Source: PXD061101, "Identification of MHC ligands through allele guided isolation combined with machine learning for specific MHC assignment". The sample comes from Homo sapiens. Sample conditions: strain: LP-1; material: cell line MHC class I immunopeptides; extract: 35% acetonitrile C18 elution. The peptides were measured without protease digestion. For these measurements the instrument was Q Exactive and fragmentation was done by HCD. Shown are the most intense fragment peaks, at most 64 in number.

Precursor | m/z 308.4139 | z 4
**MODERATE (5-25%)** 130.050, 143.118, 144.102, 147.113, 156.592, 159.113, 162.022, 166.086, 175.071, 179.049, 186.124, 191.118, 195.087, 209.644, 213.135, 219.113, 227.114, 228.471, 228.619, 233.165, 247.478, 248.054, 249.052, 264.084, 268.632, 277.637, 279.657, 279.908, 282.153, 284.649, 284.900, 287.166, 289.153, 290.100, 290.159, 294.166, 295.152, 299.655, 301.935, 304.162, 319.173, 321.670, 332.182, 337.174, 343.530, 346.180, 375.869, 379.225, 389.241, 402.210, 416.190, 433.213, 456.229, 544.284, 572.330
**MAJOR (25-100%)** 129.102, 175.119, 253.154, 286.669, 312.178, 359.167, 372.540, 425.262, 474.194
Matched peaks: y1 175.119, y2 312.178, y2²⁺ 156.592, y3 425.262, y3²⁺ 213.135, y4 572.330, y4²⁺ 286.669, y6²⁺ 379.225, y6³⁺ 253.154, y8³⁺ 343.530, y9³⁺ 372.540, y9⁴⁺ 279.657, b3 359.167, b4 474.194, y2-H2O 294.166, y2-NH3 295.152, a2 175.071, internal-GK 186.124, internal-SRDG 416.190, y9⁴⁺ M+1 279.908
Best match: DSRDGKFIHR
Estimated probability: 0.99
PTMs: none | Formula: C52H83N19O16 | Precursor error: -0.0 ppm | Bond coverage: 8 of 9 | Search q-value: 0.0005 | From protein: Pre-mRNA-splicing factor CWC25 homolog (CWC25, Q9NXE8) | Location: 380-389 | Precursor neutral mass: 1229.626 Da | Order not shown by the fragments: G5-K6